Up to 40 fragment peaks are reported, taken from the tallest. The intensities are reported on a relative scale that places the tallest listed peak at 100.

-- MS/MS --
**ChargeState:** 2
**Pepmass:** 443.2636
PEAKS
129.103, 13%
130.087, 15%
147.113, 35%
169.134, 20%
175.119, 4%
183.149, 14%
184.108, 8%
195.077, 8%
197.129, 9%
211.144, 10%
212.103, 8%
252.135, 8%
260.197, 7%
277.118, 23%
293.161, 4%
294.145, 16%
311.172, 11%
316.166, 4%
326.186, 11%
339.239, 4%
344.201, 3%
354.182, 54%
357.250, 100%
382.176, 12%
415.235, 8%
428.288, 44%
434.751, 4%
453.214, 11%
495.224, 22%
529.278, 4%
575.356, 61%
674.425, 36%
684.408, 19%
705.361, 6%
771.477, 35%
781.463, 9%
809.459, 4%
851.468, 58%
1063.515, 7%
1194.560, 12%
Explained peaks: 147.113 (y1+), 260.197 (y2+), 357.250 (y3+), 428.288 (y4+), 575.356 (y5+), 674.425 (y6+), 771.477 (y7+), 212.103 (b2+), 311.172 (b3+), 529.278 (b5+), 129.103 (y1-H2O+), 130.087 (y1-NH3+), 339.239 (y3-H2O+), 195.077 (b2-NH3+), 293.161 (b3-H2O+), 294.145 (b3-NH3+), 184.108 (a2+), 434.751 (precursor-NH3++), 169.134 (int(PV-CO)), 183.149 (int(PI-CO)), 197.129 (int(PV)), 211.144 (int(PI)), 316.166 (int(FAP)), 415.235 (int(PVFA))
Candidate peptides:
1. NPVFAPIK: 99%
Mods: none | Formula: C43H68N10O10 | Mass error: +0.7 ppm | Bond coverage: 7 of 7 | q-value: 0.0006 | Protein match: 3-hydroxyacyl-CoA dehydrogenase (LOC113503790, A0A7E5WMX2)

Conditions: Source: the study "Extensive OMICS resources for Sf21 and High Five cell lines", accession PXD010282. The study's record names Spodoptera frugiperda and Trichoplusia ni. The sample: strain: High Five; material: cells; extract: tryptic peptides, high pH reversed-phase prefractionated; method: MaxQuant Andromeda peak list, HCD FTMS. Digestion of the proteins employed trypsin. Fragment m/z values are singly charged equivalents where a charge could be assigned, and as recorded otherwise.